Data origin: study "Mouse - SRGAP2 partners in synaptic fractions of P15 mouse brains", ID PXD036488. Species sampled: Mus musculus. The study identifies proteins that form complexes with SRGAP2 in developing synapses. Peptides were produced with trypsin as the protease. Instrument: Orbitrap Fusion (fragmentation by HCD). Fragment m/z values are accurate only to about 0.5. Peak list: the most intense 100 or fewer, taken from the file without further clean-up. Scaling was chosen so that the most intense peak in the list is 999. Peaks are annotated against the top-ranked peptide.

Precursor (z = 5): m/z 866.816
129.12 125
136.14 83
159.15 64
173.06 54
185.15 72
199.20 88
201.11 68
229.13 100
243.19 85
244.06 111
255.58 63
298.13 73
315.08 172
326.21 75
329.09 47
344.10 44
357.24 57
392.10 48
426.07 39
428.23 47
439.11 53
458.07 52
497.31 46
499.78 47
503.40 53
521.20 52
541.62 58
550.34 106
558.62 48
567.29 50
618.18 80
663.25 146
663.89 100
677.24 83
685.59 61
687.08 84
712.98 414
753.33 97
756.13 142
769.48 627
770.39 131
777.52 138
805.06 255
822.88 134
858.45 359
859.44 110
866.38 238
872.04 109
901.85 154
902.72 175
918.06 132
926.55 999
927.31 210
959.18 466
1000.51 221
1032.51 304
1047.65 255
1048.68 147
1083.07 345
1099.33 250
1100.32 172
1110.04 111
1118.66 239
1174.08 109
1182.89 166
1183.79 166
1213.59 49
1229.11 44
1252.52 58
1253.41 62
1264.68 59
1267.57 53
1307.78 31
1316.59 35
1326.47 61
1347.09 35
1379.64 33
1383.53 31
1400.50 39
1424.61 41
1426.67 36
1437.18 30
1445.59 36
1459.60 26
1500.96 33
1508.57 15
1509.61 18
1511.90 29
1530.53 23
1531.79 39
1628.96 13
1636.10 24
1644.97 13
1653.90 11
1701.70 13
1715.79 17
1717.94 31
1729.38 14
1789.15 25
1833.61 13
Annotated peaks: 926.55 -> b16++ | 769.48 -> b13++ | 959.18 -> y17++ | 712.98 -> b12++ | 858.45 -> y15++ | 1083.07 -> y19++ or b19++ | 1032.51 -> y18++ | 1047.65 -> b18++ or y9 | 1099.33 -> b9 | 1118.66 -> y20++ | 1100.32 -> b9 M+1 | 1182.89 -> y21++ | 901.85 -> y16++ or y24-H2O+++ | 663.25 -> b11++ | 756.13 -> b6 | 822.88 -> y14++ | 872.04 -> b23+++ | 1174.08 -> y21-H2O++ | 550.34 -> b9++ | 392.10 -> y4 | 1424.61 -> b12 | 1400.50 -> y12-NH3 | 1531.79 -> y13 | 1715.79 -> y15
Likeliest peptide: SFNNHRPMDPEVIAQDIEATM(+15.99)NSALNELQELERQSSAK isolated at M+1
Estimated probability: 0.85
Mods: oxidation on M21
Formula: C180H290N54O66S2
Calculated monoisotopic mass: 4328.0438 Da
Explained intensity: 51%
Protein's organism: Mus musculus
Precursor neutral mass: 4329.044 Da (M+1 peak)